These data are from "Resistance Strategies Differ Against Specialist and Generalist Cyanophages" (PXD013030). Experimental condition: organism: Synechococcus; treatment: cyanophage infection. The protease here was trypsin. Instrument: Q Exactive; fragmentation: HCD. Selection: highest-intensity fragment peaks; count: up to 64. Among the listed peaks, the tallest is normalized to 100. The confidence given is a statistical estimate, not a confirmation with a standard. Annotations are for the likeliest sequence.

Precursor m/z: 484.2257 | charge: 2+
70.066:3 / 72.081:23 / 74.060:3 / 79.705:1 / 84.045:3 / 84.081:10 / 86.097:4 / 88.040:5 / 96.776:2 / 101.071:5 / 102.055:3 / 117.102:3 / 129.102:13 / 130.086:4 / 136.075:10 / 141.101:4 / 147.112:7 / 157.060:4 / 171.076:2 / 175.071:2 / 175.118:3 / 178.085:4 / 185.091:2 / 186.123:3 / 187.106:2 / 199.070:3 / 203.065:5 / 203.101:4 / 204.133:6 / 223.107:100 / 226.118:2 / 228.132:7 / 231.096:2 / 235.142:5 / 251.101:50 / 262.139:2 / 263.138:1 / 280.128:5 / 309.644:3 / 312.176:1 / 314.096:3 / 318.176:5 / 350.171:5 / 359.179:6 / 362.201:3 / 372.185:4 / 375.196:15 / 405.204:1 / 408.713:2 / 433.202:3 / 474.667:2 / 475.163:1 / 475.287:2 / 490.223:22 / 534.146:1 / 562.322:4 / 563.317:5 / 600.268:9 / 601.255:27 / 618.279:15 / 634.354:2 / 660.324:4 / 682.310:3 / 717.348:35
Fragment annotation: 223.107 a2 | 251.101 b2 | 717.348 y6 | 601.255 y5-NH3 | 72.081 imm V | 490.223 y4 | 618.279 y5 | 375.196 y3 | 136.075 imm Y | 600.268 y5-H2O | 228.132 internal VQ | 359.179 y6²⁺ | 204.133 y1 | 101.071 imm Q | 350.171 b3 | 318.176 y2 | 235.142 internal YV-CO | 88.040 imm D | 186.123 y1-H2O | 309.644 y5²⁺ | 84.045 imm Q-NH3 | 187.106 y1-NH3 | 263.138 internal YV
Best match: SYVQDGNK[Carbamidomethyl]
Confidence: uncertain
Could also be: SYVQD[Carbamidomethyl]GNK - outside chance
The peaks do not settle the modification site.
Observed mass: 966.437 Da